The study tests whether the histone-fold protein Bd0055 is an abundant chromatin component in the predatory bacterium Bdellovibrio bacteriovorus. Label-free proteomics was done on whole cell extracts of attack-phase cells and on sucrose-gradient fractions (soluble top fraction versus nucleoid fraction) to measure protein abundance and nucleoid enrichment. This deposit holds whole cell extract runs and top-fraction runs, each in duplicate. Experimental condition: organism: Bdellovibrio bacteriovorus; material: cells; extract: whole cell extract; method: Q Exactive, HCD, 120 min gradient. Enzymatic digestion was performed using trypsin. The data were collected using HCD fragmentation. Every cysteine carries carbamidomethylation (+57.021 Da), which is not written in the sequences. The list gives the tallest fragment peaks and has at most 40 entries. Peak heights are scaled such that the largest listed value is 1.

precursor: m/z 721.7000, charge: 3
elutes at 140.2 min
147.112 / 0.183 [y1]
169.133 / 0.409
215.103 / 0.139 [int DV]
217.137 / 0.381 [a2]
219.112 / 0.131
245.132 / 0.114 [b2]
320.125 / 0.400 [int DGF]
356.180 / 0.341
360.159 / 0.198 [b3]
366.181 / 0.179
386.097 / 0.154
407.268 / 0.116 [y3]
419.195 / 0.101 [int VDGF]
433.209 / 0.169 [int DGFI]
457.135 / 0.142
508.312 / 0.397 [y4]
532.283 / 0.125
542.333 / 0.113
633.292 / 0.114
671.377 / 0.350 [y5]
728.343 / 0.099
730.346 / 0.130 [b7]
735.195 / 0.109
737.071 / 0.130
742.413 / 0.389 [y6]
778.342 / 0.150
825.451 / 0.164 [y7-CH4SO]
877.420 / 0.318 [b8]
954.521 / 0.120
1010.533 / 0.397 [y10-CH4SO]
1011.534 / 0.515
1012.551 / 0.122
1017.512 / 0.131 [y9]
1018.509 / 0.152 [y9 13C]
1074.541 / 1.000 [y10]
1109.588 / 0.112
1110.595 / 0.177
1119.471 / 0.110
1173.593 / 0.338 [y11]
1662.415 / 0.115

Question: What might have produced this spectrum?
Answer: LMDVVDGFIVGGAM(ox)AYTFLK [confident]

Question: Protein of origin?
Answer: Phosphoglycerate kinase (pgk, P62410, Bdellovibrio bacteriovorus), residues 214 to 233.

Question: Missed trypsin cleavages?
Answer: Missed cleavages: none.

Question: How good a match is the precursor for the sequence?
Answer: By calculation the m/z is 721.7003, which means an error of -0.5 ppm.